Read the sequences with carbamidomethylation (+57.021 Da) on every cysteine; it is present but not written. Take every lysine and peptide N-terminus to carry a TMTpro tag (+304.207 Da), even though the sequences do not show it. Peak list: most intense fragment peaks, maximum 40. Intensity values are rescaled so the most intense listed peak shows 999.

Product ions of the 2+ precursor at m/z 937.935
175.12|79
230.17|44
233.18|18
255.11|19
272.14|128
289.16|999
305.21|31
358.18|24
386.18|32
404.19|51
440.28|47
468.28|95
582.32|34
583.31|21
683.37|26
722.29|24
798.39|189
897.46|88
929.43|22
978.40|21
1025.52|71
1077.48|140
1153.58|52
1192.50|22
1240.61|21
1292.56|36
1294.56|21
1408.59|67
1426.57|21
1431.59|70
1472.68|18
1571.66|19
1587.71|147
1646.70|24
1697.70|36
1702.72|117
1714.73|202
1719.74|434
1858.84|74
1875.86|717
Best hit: YNTDVQQSCAN[Deamidated]NR (0.99)
Molecular formula: C69[13C]7H120N22[15N]2O29S; Explained intensity: 50%; Cleavages seen: 11 of 12; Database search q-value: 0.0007; Taxon: Python bivittatus; Neutral mass: 1873.855 Da
Identified fragments:
175.12 y1
272.14 y2-NH3
289.16 y2
305.21 tag ion
386.18 y3-H2O
404.19 y3
440.28 a1
468.28 b1
582.32 b2
683.37 b3
722.29 y6
798.39 b4
897.46 b5
978.40 y8
1025.52 b6
1077.48 y9
1153.58 b7
1192.50 y10
1240.61 b8

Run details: In terms of species, the sample is from Python bivittatus. Conditions of this sample: material: heart ventricle tissue; mixed: pooled feeding timepoints (TMT multiplex). Digest: trypsin. Mass spectrometer used: Q Exactive HF-X. These are deconvoluted peaks, so an ion of higher charge, the precursor included, can appear at its 1+ m/z.